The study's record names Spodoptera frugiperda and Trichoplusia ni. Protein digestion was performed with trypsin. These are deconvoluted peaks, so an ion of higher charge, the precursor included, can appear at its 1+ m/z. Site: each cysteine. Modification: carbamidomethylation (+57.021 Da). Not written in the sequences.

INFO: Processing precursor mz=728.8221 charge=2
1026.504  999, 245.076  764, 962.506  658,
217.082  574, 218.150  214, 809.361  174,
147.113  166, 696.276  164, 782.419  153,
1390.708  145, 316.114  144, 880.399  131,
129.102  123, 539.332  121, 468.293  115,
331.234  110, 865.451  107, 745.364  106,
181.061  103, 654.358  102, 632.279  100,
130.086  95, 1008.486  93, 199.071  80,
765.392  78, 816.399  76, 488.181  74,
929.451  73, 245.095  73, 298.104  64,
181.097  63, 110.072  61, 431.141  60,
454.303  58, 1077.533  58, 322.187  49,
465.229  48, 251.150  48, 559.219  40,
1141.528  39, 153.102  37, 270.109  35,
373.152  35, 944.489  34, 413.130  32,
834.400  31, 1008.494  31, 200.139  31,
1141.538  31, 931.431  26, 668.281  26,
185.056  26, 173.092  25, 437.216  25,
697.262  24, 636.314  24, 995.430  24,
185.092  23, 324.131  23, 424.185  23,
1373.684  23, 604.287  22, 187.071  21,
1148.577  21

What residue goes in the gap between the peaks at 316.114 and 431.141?
Gap of 115.027 observed, consistent with residue mass 115.027 for aspartate (D).

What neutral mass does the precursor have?
1455.630 Da = 2 × (m/z − 1.00728).

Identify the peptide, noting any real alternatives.
DEADPM[Oxidation]QDAHLAK
Estimated probability: 0.99

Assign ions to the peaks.
y(1) 147.113
y(2) 218.150
y(3) 331.234
y(4) 468.293
y(5) 539.332
y(6) 654.358
y(7) 782.419
y(8) 929.451
y(8)²⁺ 465.229
y(9) 1026.504
y(10) 1141.528
b(2) 245.076
b(3) 316.114
b(4) 431.141
y(1)-H2O 129.102
y(1)-NH3 130.086
y(2)-H2O 200.139
y(7)-NH3 765.392
y(8)-CH4SO 865.451
y(9)-CH4SO 962.506
y(9)-H2O 1008.494
y(10)-CH4SO 1077.533
y(11)-CH4SO 1148.577
b(3)-H2O 298.104
b(4)-H2O 413.130
a(2) 217.082
int. AD 187.071
int. PM[Oxidation] 245.095
int. HL 251.150
int. AHL 322.187
int. DAH 324.131
int. PM[Oxidation]Q 373.152
int. DAHL 437.216
int. DPM[Oxidation]Q 488.181
int. PM[Oxidation]QDA 559.219
int. PM[Oxidation]QDAH 696.276
imm H 110.072